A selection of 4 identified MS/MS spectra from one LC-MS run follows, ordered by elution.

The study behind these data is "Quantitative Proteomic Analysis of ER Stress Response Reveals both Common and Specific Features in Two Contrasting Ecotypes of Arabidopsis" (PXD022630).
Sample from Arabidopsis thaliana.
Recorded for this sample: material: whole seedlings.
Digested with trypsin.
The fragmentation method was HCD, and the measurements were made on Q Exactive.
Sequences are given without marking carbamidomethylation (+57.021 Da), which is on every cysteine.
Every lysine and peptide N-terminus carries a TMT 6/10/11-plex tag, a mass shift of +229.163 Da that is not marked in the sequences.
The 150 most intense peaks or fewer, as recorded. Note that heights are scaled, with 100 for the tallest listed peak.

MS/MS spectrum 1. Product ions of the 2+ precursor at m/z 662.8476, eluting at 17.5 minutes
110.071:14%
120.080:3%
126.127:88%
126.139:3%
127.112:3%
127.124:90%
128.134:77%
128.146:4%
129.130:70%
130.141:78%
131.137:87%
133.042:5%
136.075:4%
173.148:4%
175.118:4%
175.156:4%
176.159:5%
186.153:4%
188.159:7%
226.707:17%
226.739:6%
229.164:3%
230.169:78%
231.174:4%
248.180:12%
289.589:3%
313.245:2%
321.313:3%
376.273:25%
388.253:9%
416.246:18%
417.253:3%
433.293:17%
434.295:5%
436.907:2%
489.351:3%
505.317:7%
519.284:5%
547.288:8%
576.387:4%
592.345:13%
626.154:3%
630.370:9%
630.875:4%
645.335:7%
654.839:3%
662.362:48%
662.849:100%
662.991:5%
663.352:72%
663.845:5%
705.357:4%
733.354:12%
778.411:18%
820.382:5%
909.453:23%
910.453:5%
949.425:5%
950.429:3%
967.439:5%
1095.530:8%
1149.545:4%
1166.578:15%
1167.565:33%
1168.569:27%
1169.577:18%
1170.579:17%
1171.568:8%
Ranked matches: {"WMGESEK": 0.99}
Modifications: only the fixed ones; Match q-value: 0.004; Organism: Arabidopsis thaliana
Peak annotations: 126.127 is reporter ion | 127.124 is reporter ion | 128.134 is reporter ion | 129.130 is reporter ion | 130.141 is reporter ion | 131.137 is reporter ion | 230.169 is intact tag | 231.174 is intact tag isotope | 376.273 is y1 | 388.253 is a1 | 416.246 is b1 | 417.253 is b1 isotope | 505.317 is y2 | 547.288 is b2 | 592.345 is y3 | 662.849 is precursor^2+ | 663.352 is precursor^2+ isotope | 663.845 is precursor^2+ 2nd isotope | 705.357 is a4 | 733.354 is b4 | 778.411 is y5 | 820.382 is b5 | 909.453 is y6 | 910.453 is y6 isotope | 949.425 is b6 | 950.429 is b6 isotope

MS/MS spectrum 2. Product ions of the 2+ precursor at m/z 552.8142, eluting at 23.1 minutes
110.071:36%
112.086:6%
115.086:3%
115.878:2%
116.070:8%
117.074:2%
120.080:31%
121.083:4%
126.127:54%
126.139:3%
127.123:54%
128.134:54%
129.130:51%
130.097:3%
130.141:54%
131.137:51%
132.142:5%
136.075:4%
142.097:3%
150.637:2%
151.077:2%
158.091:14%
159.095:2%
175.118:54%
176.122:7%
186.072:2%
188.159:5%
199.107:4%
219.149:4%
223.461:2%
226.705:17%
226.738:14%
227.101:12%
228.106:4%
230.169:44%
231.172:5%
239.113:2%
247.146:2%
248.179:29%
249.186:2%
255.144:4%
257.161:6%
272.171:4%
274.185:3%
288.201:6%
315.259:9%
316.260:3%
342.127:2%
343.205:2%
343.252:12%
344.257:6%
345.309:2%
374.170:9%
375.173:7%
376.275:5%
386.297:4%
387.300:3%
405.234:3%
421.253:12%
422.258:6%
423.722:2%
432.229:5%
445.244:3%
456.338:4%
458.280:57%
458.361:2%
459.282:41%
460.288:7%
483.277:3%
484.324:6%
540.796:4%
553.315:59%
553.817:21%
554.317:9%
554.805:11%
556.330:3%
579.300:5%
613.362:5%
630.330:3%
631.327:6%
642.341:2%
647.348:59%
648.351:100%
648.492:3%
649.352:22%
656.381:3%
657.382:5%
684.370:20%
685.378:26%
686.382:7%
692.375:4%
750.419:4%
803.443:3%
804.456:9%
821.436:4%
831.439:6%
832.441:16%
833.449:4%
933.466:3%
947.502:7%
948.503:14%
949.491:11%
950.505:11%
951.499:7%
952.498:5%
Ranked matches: {"LDPEFVR": 0.99}
Modifications: only the fixed ones; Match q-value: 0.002
Peak annotations: 112.086 is immonium R-NH3 | 120.080 is immonium F | 121.083 is immonium F isotope | 126.127 is reporter ion | 127.123 is reporter ion | 128.134 is reporter ion | 129.130 is reporter ion | 130.141 is reporter ion | 131.137 is reporter ion | 132.142 is reporter ion isotope | 158.091 is y1-NH3 | 159.095 is y1-NH3 isotope | 175.118 is y1 | 176.122 is y1 isotope | 230.169 is intact tag | 231.172 is intact tag isotope | 257.161 is y2-NH3 | 274.185 is y2 | 315.259 is a1 | 316.260 is a1 isotope | 342.127 is int(DPE) | 343.252 is b1 | 344.257 is b1 isotope | 374.170 is int(PEF) | 421.253 is y3 | 422.258 is y3 isotope | 458.280 is b2 | 647.348 is y5 | 656.381 is a4 | 684.370 is b4 | 803.443 is a5 | 831.439 is b5

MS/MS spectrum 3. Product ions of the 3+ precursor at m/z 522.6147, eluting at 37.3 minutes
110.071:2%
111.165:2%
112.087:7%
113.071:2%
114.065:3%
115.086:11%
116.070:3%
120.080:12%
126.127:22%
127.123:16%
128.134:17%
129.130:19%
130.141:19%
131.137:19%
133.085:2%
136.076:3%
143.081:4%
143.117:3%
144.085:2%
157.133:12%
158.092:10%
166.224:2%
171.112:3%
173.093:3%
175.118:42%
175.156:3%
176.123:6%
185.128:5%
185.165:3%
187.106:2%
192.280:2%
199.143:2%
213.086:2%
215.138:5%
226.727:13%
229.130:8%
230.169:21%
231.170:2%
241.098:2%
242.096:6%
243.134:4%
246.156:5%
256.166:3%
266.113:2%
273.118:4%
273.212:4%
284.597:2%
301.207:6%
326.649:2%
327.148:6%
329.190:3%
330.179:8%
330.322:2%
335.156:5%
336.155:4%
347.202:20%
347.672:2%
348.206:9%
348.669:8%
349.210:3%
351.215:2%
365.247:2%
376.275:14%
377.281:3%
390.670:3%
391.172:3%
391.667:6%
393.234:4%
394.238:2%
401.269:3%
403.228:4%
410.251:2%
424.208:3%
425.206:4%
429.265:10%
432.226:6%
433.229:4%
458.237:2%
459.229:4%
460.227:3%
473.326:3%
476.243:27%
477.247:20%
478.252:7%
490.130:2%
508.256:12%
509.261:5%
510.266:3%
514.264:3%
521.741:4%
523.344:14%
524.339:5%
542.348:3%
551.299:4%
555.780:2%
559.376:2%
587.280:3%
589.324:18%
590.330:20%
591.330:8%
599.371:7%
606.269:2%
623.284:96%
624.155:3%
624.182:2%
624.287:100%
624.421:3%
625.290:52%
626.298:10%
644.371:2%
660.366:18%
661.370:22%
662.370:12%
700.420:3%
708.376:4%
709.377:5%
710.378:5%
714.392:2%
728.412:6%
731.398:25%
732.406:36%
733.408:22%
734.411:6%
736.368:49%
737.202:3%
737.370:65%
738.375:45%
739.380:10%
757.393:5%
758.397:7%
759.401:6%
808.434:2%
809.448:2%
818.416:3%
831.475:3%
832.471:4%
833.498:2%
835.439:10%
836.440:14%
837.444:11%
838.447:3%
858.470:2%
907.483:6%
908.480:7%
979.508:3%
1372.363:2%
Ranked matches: {"YDDLVAAIETAR": 0.99}
Modifications: only the fixed ones; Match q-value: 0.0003
Peak annotations: 112.087 is immonium R-NH3 | 126.127 is reporter ion | 127.123 is reporter ion | 128.134 is reporter ion | 129.130 is reporter ion | 130.141 is reporter ion | 131.137 is reporter ion | 136.076 is immonium Y | 158.092 is y1-NH3 | 175.118 is y1 | 176.123 is y1 isotope | 229.130 is y2-NH3 | 230.169 is intact tag | 231.170 is intact tag isotope | 246.156 is y2 | 256.166 is int(AAI) | 329.190 is y3-H2O | 330.179 is y3-NH3 | 347.202 is y3 | 348.206 is y3 isotope | 349.210 is y3 2nd isotope | 393.234 is b1 | 394.238 is b1 isotope | 458.237 is y4-H2O | 476.243 is y4 | 508.256 is b2 | 509.261 is b2 isotope | 510.266 is b2 2nd isotope | 589.324 is y5 | 623.284 is b3 | 660.366 is y6 | 708.376 is a4 | 731.398 is y7 | 736.368 is b4 | 835.439 is b5

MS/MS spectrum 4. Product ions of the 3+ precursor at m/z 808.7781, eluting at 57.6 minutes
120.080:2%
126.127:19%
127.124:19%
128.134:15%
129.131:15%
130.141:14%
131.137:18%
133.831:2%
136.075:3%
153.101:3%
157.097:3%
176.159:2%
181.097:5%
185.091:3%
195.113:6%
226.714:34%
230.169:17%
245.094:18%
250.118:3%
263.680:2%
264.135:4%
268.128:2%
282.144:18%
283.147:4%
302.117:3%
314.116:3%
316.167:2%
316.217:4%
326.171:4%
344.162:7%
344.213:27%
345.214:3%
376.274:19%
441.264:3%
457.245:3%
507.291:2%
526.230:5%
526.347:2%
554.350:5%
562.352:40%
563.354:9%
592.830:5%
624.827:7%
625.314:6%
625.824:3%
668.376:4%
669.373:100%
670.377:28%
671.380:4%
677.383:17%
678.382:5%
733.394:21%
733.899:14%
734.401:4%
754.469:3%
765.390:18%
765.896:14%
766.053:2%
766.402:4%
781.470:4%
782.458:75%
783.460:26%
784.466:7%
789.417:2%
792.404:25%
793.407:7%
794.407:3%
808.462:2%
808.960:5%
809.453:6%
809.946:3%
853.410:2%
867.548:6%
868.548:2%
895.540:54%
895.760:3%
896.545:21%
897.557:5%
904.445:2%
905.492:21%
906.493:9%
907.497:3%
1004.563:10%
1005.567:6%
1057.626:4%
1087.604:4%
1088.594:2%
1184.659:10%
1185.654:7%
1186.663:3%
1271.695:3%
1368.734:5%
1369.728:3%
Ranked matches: {"NPLDLLPPSPM(+15.99)VLDDWK": 0.99}
Modifications: oxidation on M11; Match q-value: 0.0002
Peak annotations: 126.127 is reporter ion | 127.124 is reporter ion | 128.134 is reporter ion | 129.131 is reporter ion | 130.141 is reporter ion | 131.137 is reporter ion | 157.097 is int(PS-CO) | 185.091 is int(PS) | 195.113 is int(PP) | 230.169 is intact tag | 245.094 is int(PM(+15.99)) | 264.135 is int(PPS-H2O) | 282.144 is int(PPS) | 283.147 is int(PPS) isotope | 302.117 is int(DW) | 316.217 is a1 | 326.171 is int(PLD) | 344.162 is int(PM(+15.99)V) | 344.213 is b1 | 345.214 is b1 isotope | 376.274 is y1 | 441.264 is b2 | 457.245 is int(PM(+15.99)VL) | 526.230 is int(PPSPM(+15.99)) | 526.347 is a3 | 554.350 is b3 | 562.352 is y2 | 563.354 is y2 isotope | 592.830 is y8-CH4SO^2+ | 624.827 is y8^2+ | 669.373 is b4 | 670.377 is b4 isotope | 671.380 is b4 2nd isotope | 677.383 is y3 | 678.382 is y3 isotope | 733.394 is y11-CH4SO^2+ | 733.899 is y11-CH4SO^2+ isotope | 734.401 is y11-CH4SO^2+ 2nd isotope | 754.469 is a5 | 765.390 is y11^2+ | 765.896 is y11^2+ isotope | 766.402 is y11^2+ 2nd isotope | 782.458 is b5 | 783.460 is b5 isotope | 784.466 is b5 2nd isotope | 792.404 is y4 | 793.407 is y4 isotope | 794.407 is y4 2nd isotope | 867.548 is a6 | 868.548 is a6 isotope | 895.540 is b6 | 896.545 is b6 isotope | 897.557 is b6 2nd isotope | 905.492 is y5 | 906.493 is y5 isotope | 907.497 is y5 2nd isotope | 1004.563 is y6 | 1005.567 is y6 isotope | 1087.604 is y7-CH4SO | 1088.594 is y7-CH4SO isotope | 1184.659 is y8-CH4SO | 1185.654 is y8-CH4SO isotope | 1186.663 is y8-CH4SO 2nd isotope | 1271.695 is y9-CH4SO | 1368.734 is y10-CH4SO | 1369.728 is y10-CH4SO isotope